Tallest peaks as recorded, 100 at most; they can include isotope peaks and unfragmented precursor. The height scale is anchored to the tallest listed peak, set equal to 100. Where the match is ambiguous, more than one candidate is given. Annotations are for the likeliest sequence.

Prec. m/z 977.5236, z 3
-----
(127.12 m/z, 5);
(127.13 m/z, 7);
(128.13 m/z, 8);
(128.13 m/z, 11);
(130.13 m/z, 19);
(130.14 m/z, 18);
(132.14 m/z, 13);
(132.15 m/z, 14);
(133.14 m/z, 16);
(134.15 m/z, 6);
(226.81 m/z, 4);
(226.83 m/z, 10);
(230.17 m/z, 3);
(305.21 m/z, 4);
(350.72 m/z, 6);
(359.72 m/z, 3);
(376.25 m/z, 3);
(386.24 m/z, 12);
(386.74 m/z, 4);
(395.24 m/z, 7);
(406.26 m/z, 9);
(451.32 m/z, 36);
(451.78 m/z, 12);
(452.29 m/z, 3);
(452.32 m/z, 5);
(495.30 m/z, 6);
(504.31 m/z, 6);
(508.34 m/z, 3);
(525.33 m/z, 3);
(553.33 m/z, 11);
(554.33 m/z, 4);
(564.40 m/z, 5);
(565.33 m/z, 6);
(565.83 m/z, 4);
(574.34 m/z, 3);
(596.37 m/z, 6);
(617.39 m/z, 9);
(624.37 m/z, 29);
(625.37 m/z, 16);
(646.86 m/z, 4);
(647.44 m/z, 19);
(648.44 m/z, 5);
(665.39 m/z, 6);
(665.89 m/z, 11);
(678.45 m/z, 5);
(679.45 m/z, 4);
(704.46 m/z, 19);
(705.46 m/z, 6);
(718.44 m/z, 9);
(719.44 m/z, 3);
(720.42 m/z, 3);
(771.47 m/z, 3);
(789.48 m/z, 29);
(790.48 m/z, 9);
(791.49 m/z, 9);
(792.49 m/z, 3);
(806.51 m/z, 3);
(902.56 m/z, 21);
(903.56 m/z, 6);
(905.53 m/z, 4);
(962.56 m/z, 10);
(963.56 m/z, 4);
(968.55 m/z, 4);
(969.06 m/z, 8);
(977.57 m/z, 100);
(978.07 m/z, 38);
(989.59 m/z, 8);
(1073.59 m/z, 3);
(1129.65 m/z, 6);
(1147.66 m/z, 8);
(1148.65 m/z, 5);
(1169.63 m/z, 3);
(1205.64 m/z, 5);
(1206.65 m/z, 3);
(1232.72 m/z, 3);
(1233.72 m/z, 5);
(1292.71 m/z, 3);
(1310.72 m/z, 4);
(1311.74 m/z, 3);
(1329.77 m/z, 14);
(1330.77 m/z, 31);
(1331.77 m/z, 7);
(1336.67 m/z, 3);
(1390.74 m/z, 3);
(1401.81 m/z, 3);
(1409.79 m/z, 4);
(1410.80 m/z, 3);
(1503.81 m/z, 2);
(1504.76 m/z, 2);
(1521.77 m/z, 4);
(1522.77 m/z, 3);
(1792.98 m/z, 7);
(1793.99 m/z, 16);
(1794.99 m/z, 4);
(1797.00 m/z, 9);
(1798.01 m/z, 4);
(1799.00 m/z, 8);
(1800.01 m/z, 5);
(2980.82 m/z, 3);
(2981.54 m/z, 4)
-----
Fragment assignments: 451.32 y1, 647.44 y3, 704.46 y4, 791.49 y5, 905.53 y6, 962.56 y7, 1205.64 y9, 1336.67 y10, 1521.77 y12, 376.25 b1, 504.31 b2, 617.39 b3, 718.44 b4, 789.48 b5, 902.56 b6, 989.59 b7, 1147.66 b9, 1310.72 b10, 1409.79 b11, 1073.59 y8-NH3, 771.47 b5-H2O, 1129.65 b9-H2O, 1292.71 b10-H2O, 305.21 whole tag, 127.12 reporter, 127.13 reporter, 128.13 reporter, 128.13 reporter, 130.13 reporter, 130.14 reporter, 132.14 reporter, 132.15 reporter, 133.14 reporter, 134.15 reporter, 452.32 y1 iso1, 648.44 y3 iso1, 705.46 y4 iso1, 719.44 b4 iso1, 790.48 b5 iso1, 792.49 y5 iso1, 903.56 b6 iso1, 963.56 y7 iso1, 1206.65 y9 iso1, 1311.74 b10 iso1, 1410.80 b11 iso1, 1522.77 y12 iso1
Best candidate: (tmtpro)-AQLTAISGTYVGQMDQGNSGPVK(tmtpro)
Chance of being right: 0.99
Lower-ranked matches: none
Modified residues: a TMTpro tag on the N-terminus and a TMTpro tag on K23; Chemical formula: C114[13C]14H210N30[15N]4O41S; Precursor mass error: +0.9 ppm; Bonds covered: 18 of 22; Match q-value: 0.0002; From protein: Lipoprotein (Bd0998, Q6MP66); Observed mass: 2929.549 Da; Stretches of unproven order: G8-T9, G12-Q13, D15-Q16, P21-V22
Likely interfering peptide: (tmtpro)-TFAPPSEIQNLK(tmtpro)/2 at m/z 977.07, with 553.33 b2, 564.40 y2, 624.37 b3, 678.45 y3, 806.51 y4, 1232.72 y8, 1329.77 y9

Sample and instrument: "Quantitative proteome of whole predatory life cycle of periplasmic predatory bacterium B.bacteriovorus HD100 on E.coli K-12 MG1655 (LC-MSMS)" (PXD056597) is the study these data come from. Species of origin: Bdellovibrio bacteriovorus HD100. Sample conditions: strain: HD100 and K-12 MG1655; material: cell pellet; genotype: wild type; medium: Ca/HEPES buffer. Enzyme used for proteolysis: trypsin. Instrument used: Orbitrap Fusion Lumos.